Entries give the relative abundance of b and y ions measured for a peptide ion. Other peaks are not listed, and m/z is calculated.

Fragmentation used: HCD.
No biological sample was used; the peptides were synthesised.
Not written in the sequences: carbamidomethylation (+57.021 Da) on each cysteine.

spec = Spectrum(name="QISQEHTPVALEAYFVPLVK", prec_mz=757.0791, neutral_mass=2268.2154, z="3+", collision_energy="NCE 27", data={
    147.113: (16, "y1"),
    242.150: (14, "b2"),
    246.181: (9, "y2"),
    433.263: (9, "y7(2+)"),
    456.318: (100, "y4"),
    510.759: (16, "b9(2+)"),
    546.278: (45, "b10(2+)"),
    555.386: (43, "y5"),
    602.820: (22, "b11(2+)"),
    667.341: (26, "b12(2+)"),
    702.455: (83, "y6"),
    702.859: (34, "b13(2+)"),
    723.424: (5, "y13(2+)"),
    784.391: (4, "b14(2+)"),
    824.390: (13, "b7"),
    865.518: (83, "y7"),
    936.555: (72, "y8"),
    1014.544: (35, "y18(2+)"),
    1020.511: (12, "b9"),
    1065.598: (51, "y9"),
    1091.548: (24, "b10"),
    1178.682: (15, "y10"),
    1204.632: (7, "b11"),
    1249.719: (14, "y11"),
    1333.675: (5, "b12"),
    1404.712: (6, "b13")
})

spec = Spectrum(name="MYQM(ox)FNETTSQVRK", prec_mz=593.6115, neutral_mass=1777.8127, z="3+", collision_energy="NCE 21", data={
    295.111: (21, "b2"),
    410.238: (3, "y7(2+)"),
    423.170: (9, "b3"),
    531.781: (6, "y9(2+)"),
    570.205: (4, "b4"),
    605.315: (14, "y10(2+)"),
    617.373: (2, "y5"),
    678.832: (32, "y11(2+)"),
    718.421: (3, "y6"),
    742.862: (100, "y12(2+)"),
    824.393: (44, "y13(2+)")
})

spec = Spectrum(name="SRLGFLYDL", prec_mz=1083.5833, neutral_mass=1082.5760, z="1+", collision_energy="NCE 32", data={
    244.140: (9, "b2"),
    247.129: (2, "y2"),
    357.224: (3, "b3"),
    410.192: (3, "y3"),
    414.246: (4, "b4"),
    561.314: (5, "b5"),
    670.345: (1, "y5"),
    674.398: (6, "b6"),
    837.462: (9, "b7"),
    952.489: (100, "b8")
})

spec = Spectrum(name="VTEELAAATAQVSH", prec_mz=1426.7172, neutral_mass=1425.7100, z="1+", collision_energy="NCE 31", data={
    156.077: (50, "y1"),
    243.109: (78, "y2"),
    342.177: (37, "y3"),
    459.209: (36, "b4"),
    470.236: (55, "y4"),
    541.273: (100, "y5"),
    572.293: (39, "b5"),
    642.321: (98, "y6"),
    643.330: (83, "b6"),
    713.358: (99, "y7"),
    714.367: (95, "b7"),
    784.395: (73, "y8"),
    785.404: (84, "b8"),
    855.432: (53, "y9"),
    886.452: (45, "b9"),
    968.516: (18, "y10"),
    1085.547: (29, "b11"),
    1184.616: (31, "b12")
})

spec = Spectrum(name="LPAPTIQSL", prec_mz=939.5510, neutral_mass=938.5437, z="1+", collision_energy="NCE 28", data={
    211.144: (5, "b2"),
    282.181: (6, "b3"),
    347.193: (9, "y3"),
    379.234: (4, "b4"),
    460.277: (4, "y4"),
    480.282: (26, "b5"),
    593.366: (36, "b6"),
    658.377: (100, "y6"),
    721.424: (33, "b7"),
    729.414: (14, "y7"),
    808.456: (14, "b8"),
    826.467: (26, "y8")
})

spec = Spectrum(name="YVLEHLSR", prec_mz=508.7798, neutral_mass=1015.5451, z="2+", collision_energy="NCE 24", data={
    175.119: (4, "y1"),
    256.651: (6, "y4(2+)"),
    262.151: (7, "y2"),
    263.139: (44, "b2"),
    321.172: (2, "y5(2+)"),
    375.235: (9, "y3"),
    376.223: (8, "b3"),
    377.714: (59, "y6(2+)"),
    378.208: (9, "b6(2+)"),
    427.248: (21, "y7(2+)"),
    505.266: (3, "b4"),
    512.294: (28, "y4"),
    641.337: (35, "y5"),
    642.325: (7, "b5"),
    754.421: (100, "y6"),
    755.409: (18, "b6"),
    842.441: (1, "b7"),
    853.489: (7, "y7")
})